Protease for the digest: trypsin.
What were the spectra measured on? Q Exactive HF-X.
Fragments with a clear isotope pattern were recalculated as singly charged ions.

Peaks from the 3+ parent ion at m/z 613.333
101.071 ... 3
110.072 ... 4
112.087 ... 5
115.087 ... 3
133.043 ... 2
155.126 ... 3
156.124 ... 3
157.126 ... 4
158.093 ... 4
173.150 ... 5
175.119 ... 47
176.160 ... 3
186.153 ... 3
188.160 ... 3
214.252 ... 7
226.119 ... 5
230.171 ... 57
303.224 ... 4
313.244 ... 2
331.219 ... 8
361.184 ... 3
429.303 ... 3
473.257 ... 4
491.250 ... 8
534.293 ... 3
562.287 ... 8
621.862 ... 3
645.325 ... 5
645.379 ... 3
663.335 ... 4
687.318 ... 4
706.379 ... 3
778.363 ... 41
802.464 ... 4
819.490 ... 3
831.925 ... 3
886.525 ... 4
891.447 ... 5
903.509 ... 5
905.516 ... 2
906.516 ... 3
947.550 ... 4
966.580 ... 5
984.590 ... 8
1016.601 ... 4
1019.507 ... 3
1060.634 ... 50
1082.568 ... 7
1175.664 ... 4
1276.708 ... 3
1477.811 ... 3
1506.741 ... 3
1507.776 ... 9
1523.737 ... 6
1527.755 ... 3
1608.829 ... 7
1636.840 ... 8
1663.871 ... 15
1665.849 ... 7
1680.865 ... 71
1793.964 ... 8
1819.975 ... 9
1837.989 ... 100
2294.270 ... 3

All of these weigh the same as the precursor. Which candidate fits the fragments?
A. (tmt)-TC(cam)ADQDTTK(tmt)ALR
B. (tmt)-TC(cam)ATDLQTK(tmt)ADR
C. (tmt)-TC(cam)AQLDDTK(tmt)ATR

Answer B: (tmt)-TC(cam)ATDLQTK(tmt)ADR. The counts of b and y ions that match are 7 for A, 17 for B and 7 for C.

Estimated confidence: very high
Matched peaks: 101.071 = imm. Q | 112.087 = imm. R-NH3 | 133.043 = imm. C(cam) | 158.093 = y1-NH3 | 175.119 = y1 | 230.171 = whole tag | 303.224 = a1 | 331.219 = b1 | 361.184 = y3 | 491.250 = b2 | 534.293 = a3 | 562.287 = b3 | 645.325 = b4-H2O | 645.379 = int TK(tmt)AD | 663.335 = b4 | 778.363 = b5 | 802.464 = y5-NH3 | 819.490 = y5 | 891.447 = b6 | 947.550 = y6 | 1019.507 = b7 | 1060.634 = y7 | 1175.664 = y8 | 1276.708 = y9 | 1477.811 = b9 | 1507.776 = y11 | 1663.871 = b11 | 1837.989 = parent